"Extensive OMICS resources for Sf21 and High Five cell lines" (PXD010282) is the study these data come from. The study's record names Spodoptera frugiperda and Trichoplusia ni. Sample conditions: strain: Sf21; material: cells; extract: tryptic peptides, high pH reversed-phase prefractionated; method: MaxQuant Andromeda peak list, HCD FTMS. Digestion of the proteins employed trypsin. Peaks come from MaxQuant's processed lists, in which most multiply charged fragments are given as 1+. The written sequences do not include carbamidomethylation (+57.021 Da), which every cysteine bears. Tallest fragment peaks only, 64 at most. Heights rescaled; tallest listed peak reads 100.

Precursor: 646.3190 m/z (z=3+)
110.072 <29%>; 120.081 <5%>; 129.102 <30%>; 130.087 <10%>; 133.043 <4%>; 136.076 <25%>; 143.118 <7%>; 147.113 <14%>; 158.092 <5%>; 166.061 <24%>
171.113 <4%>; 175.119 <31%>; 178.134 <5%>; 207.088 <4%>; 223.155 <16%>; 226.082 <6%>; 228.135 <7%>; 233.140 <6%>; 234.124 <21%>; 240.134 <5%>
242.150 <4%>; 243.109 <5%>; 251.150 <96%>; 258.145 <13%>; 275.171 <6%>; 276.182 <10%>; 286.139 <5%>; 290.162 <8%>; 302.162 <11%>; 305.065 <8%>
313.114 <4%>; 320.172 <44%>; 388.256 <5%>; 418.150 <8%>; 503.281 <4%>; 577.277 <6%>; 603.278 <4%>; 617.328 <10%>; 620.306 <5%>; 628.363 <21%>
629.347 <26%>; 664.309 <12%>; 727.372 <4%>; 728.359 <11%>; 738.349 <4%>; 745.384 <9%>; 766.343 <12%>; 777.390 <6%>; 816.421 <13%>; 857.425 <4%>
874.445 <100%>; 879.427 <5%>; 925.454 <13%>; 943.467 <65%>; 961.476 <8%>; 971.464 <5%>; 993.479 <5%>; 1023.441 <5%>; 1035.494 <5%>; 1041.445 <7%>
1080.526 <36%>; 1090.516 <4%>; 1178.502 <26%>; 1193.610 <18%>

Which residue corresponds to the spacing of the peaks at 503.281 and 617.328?
The observed gap, 114.047, agrees with the residue mass of asparagine (N), 114.043.

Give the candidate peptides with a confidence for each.
1) VKEDMYLNQAQNDLQK | confident

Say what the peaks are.
147.113 → y1
275.171 → y2
388.256 → y3
503.281 → y4
617.328 → y5
745.384 → y6
816.421 → y7
603.278 → b5
766.343 → b6
879.427 → b7
993.479 → b8
129.102 → y1-H2O
130.087 → y1-NH3
258.145 → y2-NH3
727.372 → y6-H2O
728.359 → y6-NH3
738.349 → a6
136.076 → immonium Y